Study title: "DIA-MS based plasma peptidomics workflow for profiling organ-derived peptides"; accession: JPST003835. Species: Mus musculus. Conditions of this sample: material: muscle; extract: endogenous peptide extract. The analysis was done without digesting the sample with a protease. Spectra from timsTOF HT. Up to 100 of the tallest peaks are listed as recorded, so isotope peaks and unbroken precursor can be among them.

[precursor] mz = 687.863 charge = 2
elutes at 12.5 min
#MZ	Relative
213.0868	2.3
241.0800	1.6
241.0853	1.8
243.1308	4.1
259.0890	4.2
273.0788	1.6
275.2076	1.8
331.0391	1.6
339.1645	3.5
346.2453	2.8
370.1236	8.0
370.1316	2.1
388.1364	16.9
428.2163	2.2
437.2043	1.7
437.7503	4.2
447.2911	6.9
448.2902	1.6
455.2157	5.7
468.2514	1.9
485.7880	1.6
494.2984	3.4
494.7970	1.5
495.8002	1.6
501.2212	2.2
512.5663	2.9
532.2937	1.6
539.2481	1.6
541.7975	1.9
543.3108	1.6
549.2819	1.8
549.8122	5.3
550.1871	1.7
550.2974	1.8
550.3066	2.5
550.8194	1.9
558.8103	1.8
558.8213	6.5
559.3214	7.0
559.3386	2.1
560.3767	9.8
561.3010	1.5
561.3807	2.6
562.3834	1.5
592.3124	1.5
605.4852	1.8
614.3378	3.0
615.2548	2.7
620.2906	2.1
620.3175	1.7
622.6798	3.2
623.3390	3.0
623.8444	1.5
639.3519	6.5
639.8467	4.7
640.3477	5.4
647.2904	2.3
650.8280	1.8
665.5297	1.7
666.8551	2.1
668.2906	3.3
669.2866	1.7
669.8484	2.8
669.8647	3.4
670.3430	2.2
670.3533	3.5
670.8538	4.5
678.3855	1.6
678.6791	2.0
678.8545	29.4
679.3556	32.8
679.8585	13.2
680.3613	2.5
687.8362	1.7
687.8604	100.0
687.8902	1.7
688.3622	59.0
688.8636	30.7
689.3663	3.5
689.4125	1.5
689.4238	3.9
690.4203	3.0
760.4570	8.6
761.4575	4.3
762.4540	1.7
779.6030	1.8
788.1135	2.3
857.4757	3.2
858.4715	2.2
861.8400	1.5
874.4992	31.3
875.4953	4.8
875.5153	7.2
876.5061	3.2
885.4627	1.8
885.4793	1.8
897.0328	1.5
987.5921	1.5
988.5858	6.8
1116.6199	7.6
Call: EEEINAELTAKK, probability 99%
Modifications: none
Formula: C58H99N15O23
Theoretical neutral mass: 1373.7038 Da
Share of listed intensity explained: 76%
Bond coverage: 9 of 11
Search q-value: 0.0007
Precursor neutral mass: 1373.711 Da
Order taken from the database: A6-E7
Annotated peaks: 241.0800 b_2-H2O, 259.0890 b_2, 275.2076 y_2, 346.2453 y_3, 370.1236 b_3-H2O, 388.1364 b_3, 428.2163 internal EINA, 437.7503 y_8++, 447.2911 y_4, 448.2902 y_4 13C, 485.7880 y_9-NH3++, 494.2984 y_9++, 494.7970 y_9++ 13C, 501.2212 b_4, 549.8122 y_10-H2O++, 550.3066 y_10-NH3++, 558.8213 y_10++, 559.3214 y_10++ 13C, 560.3767 y_5, 561.3807 y_5 13C, 562.3834 y_5 13C2, 614.3378 y_11-H2O++, 615.2548 b_5, 623.3390 y_11++, 623.8444 y_11++ 13C, 668.2906 b_6-H2O, 678.8545 prec-H2O++, 679.3556 prec-NH3++, 679.8585 prec-NH3++ 13C, 680.3613 prec-NH3++ 13C2, 687.8604 prec++, 688.3622 prec++ 13C, 688.8636 prec++ 13C2, 689.3663 prec++ 13C3, 760.4570 y_7, 761.4575 y_7 13C, 762.4540 y_7 13C2, 857.4757 y_8-NH3, 858.4715 y_8-NH3 13C, 874.4992 y_8, 875.4953 y_8 13C, 876.5061 y_8 13C2, 987.5921 y_9, 1116.6199 y_10